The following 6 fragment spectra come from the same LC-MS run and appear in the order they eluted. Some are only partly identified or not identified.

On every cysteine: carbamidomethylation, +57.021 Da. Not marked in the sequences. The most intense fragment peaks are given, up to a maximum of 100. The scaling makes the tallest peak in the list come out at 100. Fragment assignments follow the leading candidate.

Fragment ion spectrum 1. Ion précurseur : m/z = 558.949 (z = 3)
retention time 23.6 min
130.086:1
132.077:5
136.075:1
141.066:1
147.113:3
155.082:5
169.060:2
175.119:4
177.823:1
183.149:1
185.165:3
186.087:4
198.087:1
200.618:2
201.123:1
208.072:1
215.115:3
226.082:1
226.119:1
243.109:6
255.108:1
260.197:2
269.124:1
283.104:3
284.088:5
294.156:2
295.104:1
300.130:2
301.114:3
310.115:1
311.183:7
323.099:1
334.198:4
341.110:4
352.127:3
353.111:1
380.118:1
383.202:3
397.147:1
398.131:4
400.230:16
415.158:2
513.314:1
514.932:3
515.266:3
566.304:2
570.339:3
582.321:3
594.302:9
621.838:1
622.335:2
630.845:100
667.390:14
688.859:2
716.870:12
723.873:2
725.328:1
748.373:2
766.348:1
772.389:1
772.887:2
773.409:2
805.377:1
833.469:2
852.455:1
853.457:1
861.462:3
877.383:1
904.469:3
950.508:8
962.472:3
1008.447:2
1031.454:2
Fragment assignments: 155.08 = internal PG, 175.12 = y1, 186.09 = internal GQ, 200.62 = y4(2+), 201.12 = y4(2+) isotope, 215.12 = a3, 226.08 = b3-NH3, 226.12 = internal PGA, 243.11 = b3, 283.10 = b4-NH3, 300.13 = b4, 301.11 = internal QGD, 311.18 = internal PGR, 334.20 = y7(2+), 383.20 = y4-NH3, 397.15 = b5-H2O, 398.13 = b5-NH3, 400.23 = y4, 415.16 = b5, 513.31 = y5, 570.34 = y6, 582.32 = y12(2+), 594.30 = internal PGRPGE, 621.84 = y13-H2O(2+), 622.34 = y13-NH3(2+), 630.85 = y13(2+), 667.39 = y7, 716.87 = y15(2+), 725.33 = b8, 772.39 = y16-NH3(2+), 772.89 = y16-NH3(2+) isotope, 853.46 = y9, 950.51 = y10, 1008.45 = b11
Assignment: GGQGDPGRPGEPGLPGAR (confidence 0.65) or GANGDPGRPGEPGLPGAR (confidence 0.20)
Different peptides fit this precursor.

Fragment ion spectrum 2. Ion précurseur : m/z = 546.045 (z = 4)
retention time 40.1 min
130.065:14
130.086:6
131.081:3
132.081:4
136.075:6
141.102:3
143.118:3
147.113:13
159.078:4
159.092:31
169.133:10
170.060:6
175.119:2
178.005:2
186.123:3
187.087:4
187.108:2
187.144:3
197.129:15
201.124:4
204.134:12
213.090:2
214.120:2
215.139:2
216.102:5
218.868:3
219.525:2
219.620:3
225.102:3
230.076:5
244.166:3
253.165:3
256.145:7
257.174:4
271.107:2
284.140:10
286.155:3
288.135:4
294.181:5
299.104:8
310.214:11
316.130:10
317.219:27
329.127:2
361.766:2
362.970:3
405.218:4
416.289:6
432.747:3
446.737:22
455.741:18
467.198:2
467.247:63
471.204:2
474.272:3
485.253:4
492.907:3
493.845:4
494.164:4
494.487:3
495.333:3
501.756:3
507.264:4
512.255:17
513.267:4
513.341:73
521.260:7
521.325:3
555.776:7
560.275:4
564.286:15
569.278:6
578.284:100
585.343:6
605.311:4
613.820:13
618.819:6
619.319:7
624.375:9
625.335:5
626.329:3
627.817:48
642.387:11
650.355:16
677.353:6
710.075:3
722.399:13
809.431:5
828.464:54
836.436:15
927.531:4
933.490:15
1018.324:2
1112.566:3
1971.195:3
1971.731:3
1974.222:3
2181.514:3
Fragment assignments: 130.09 = y1-NH3, 147.11 = y1, 159.09 = Imm-W, 169.13 = internal PV-CO, 186.12 = y2-H2O, 187.11 = y2-NH3, 197.13 = internal PV, 201.12 = internal VT, 204.13 = y2, 214.12 = internal NV, 253.17 = b2-NH3, 257.17 = y5(2+), 286.16 = internal VW, 288.14 = internal WE-CO, 310.21 = internal PVL, 316.13 = internal WE, 317.22 = y3, 405.22 = b7(2+), 416.29 = y4, 446.74 = b8-H2O(2+), 455.74 = b8(2+), 512.26 = b9-H2O(2+), 513.34 = y5, 521.26 = b9(2+), 569.28 = b10-H2O(2+), 578.28 = b10(2+), 585.34 = b5, 618.82 = b11-H2O(2+), 619.32 = b11-H2O(2+) isotope, 624.38 = y6-H2O, 627.82 = b11(2+), 642.39 = y6, 677.35 = b12(2+), 722.40 = b6, 809.43 = b7, 828.46 = y7, 927.53 = y8
Assignment: LRDVTHSTMNVVWEPVLGK (confidence 0.99)
Molecular formula: C97H157N27O28S

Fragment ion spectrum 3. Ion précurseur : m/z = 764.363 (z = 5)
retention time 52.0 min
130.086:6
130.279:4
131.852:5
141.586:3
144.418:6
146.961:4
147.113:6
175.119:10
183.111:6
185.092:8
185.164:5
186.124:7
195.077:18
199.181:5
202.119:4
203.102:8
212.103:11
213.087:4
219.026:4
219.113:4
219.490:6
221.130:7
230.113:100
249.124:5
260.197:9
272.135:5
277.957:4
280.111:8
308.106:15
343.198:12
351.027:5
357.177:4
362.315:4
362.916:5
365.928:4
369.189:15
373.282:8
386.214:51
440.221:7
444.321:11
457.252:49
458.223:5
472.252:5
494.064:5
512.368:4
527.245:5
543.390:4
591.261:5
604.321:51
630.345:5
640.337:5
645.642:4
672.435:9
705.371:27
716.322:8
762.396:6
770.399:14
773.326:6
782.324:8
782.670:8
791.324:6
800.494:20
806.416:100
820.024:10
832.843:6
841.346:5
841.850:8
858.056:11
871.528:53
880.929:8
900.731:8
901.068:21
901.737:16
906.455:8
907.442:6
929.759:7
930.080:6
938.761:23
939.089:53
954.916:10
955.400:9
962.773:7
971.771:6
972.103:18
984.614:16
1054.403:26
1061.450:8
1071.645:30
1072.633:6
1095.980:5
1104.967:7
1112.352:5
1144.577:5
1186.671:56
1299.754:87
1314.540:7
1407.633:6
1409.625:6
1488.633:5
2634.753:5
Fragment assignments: 175.12 = y1, 272.14 = y2-NH3, 280.11 = a2, 308.11 = b2, 357.18 = internal IEN, 369.19 = y3-NH3, 386.21 = y3, 440.22 = y4-NH3, 457.25 = y4, 458.22 = internal ETLN, 604.32 = y5, 705.37 = y6, 782.32 = b19(3+), 806.42 = y7, 820.02 = b20(3+), 841.35 = b13(2+), 841.85 = b13(2+) isotope, 900.73 = b22(3+), 901.07 = b22(3+) isotope, 938.76 = b23(3+), 939.09 = b23(3+) isotope, 954.92 = b15(2+), 971.77 = b24(3+), 972.10 = b24(3+) isotope, 1054.40 = b8, 1314.54 = b10, 1407.63 = b23(2+)
Assignment: CFICDSRDPYHETLNPDSHLIENVVTTFAPNR (confidence 0.99)
Molecular formula: C165H249N47O54S2

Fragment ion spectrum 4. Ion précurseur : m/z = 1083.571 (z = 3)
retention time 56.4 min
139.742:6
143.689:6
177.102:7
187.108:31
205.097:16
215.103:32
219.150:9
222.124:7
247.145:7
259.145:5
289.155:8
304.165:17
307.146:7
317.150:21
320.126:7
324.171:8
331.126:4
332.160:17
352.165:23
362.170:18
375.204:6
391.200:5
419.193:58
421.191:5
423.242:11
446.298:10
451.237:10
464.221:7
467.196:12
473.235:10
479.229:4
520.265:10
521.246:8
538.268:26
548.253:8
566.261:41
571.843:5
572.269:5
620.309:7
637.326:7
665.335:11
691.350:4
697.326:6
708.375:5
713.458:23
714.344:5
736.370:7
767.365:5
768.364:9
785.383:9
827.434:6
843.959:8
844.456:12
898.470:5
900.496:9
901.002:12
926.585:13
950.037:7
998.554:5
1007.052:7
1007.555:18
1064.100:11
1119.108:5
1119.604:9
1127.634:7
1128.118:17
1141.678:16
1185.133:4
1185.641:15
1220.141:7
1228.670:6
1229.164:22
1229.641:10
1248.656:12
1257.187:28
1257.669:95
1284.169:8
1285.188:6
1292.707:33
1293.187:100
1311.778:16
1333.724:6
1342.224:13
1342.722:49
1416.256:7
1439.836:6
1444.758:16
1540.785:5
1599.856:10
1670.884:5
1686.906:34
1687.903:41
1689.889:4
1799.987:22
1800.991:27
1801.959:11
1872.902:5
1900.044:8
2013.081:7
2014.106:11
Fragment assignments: 187.11 = a2, 215.10 = b2, 304.17 = internal VFG, 331.13 = internal SDQ, 352.17 = internal FGF, 362.17 = b3, 375.20 = internal GFVA, 391.20 = a4, 419.19 = b4, 446.30 = y4, 451.24 = internal VFGF, 538.27 = a5, 548.25 = b5-H2O, 566.26 = b5, 665.34 = b6, 708.38 = a7, 713.46 = y7, 736.37 = b7, 843.96 = y16(2+), 844.46 = y16(2+) isotope, 900.50 = y17(2+), 901.00 = y17(2+) isotope, 926.59 = y9, 950.04 = y18(2+), 998.55 = y19-NH3(2+), 1007.05 = y19(2+), 1119.11 = y21-NH3(2+), 1119.60 = y21-NH3(2+) isotope, 1127.63 = y21(2+), 1141.68 = y11, 1185.13 = y22(2+), 1220.14 = y23-NH3(2+), 1228.67 = y23(2+), 1248.66 = y24-NH3(2+), 1284.17 = y25-NH3(2+), 1311.78 = y13, 1333.72 = y26-NH3(2+), 1342.22 = y26(2+), 1439.84 = y14, 1599.86 = y15, 1686.91 = y16, 1687.90 = y16 isotope, 1799.99 = y17, 1800.99 = y17 isotope, 2013.08 = y19
Assignment: DVFGFVAGSDQLNVISCQGLSQGRPGISLVK (confidence 0.99)
Molecular formula: C142H230N40O45S

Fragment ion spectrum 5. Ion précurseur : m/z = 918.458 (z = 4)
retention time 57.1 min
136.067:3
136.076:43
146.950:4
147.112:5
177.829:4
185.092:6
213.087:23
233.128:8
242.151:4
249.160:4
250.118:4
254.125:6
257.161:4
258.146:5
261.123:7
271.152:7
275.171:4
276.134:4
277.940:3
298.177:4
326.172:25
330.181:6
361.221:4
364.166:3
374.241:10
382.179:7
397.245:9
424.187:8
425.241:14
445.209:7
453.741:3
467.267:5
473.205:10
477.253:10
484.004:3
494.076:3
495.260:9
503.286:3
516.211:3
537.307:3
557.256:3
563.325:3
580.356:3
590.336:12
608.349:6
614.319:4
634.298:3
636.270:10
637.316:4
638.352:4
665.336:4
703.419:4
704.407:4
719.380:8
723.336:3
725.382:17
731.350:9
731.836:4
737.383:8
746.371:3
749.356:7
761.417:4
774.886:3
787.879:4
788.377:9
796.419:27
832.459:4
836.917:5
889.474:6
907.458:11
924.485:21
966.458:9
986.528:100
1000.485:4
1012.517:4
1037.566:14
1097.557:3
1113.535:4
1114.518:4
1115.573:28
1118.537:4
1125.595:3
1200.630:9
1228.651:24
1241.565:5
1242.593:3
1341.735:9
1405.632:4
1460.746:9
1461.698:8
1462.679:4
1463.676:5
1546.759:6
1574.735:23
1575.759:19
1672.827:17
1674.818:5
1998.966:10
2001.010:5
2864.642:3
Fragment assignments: 136.08 = Imm-Y, 147.11 = y1, 254.13 = b2-NH3, 257.16 = y2-H2O, 258.15 = y2-NH3, 271.15 = b2, 275.17 = y2, 326.17 = internal LPD, 374.24 = y3, 424.19 = internal PYY, 425.24 = internal PDLV, 453.74 = y8-H2O(2+), 473.21 = internal PDPY, 537.31 = y4, 557.26 = b10(2+), 636.27 = internal PDPYY, 637.32 = internal PDLVPD, 638.35 = y5, 725.38 = y6, 746.37 = b7, 749.36 = internal PDPYYI, 787.88 = b14(2+), 788.38 = y13(2+), 796.42 = y7, 836.92 = y14(2+), 907.46 = y8-NH3, 924.49 = y8, 966.46 = b9, 1000.49 = y17(2+), 1037.57 = y9, 1200.63 = y10, 1241.57 = b11, 1460.75 = y12, 1574.74 = b14, 1575.76 = y13, 1672.83 = y14, 1998.97 = b18
Assignment: NRPGYGTGYFQYGLPDLVPDPYYIQASTYVQK (confidence 0.99)
Molecular formula: C172H244N40O50

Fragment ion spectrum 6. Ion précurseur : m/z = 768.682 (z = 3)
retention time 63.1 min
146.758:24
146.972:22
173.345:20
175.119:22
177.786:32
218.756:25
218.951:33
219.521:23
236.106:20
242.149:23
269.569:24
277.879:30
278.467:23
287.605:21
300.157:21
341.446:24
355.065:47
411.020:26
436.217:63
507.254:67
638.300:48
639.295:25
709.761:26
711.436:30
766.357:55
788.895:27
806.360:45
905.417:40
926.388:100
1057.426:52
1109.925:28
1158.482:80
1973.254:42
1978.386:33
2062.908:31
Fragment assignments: 175.12 = y1, 242.15 = internal LQ, 300.16 = internal AEV, 436.22 = y4, 507.25 = y5, 638.30 = y6, 766.36 = y7, 806.36 = b7, 905.42 = b8, 926.39 = y8, 1057.43 = y9, 1158.48 = y10
Assignment: QGLCFAEVLQTMCQMASSSR (confidence 0.99)
Molecular formula: C93H154N28O32S4

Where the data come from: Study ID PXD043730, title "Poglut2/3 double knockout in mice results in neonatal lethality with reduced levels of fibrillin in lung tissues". Sample origin: Mus musculus. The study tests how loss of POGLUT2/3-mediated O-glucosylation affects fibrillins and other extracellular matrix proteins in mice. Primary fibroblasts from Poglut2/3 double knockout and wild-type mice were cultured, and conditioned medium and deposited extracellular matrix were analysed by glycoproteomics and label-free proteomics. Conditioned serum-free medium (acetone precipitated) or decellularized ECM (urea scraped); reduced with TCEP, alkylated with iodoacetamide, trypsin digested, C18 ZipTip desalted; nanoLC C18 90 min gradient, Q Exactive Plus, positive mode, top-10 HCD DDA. Cleaved with trypsin. The spectra were recorded with HCD fragmentation.